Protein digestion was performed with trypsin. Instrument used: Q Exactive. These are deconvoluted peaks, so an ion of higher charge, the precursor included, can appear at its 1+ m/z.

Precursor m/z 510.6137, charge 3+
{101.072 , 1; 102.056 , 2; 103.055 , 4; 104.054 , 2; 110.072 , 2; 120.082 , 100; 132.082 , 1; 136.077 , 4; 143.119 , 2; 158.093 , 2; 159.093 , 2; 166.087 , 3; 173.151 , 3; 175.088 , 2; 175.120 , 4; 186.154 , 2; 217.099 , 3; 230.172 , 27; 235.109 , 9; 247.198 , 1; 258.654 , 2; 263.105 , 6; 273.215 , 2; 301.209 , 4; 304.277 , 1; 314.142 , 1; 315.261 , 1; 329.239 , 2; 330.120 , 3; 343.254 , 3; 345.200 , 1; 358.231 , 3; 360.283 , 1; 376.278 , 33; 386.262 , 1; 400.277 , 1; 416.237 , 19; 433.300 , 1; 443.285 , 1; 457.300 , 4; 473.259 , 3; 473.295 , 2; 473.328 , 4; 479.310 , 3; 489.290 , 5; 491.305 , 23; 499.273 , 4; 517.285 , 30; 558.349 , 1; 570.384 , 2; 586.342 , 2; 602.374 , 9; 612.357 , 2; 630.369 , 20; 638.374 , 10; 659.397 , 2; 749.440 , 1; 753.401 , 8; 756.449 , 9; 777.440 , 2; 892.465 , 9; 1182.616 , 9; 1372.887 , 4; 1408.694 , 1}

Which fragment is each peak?
120.082 F immonium, 230.172 whole tag, 235.109 internal-FD-CO, 263.105 internal-FD, 273.215 a1, 301.209 b1, 376.278 y1, 416.237 b2, 473.295 y2-H2O, 489.290 a3, 491.305 y2, 499.273 b3-H2O, 517.285 b3, 602.374 a4, 612.357 b4-H2O, 630.369 b4, 638.374 y3, 749.440 a5, 753.401 y4, 777.440 b5, 892.465 b6

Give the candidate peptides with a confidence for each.
[TMT6plex]-ADTLFDFDK[TMT6plex] (confident)

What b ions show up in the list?
b1, b2, b3, b4, b5 and b6.

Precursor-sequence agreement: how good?
Compared with the calculated m/z (510.6132), the error amounts to +0.9 ppm.

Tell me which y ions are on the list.
y1, y2, y3 and y4.

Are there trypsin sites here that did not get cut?
Zero.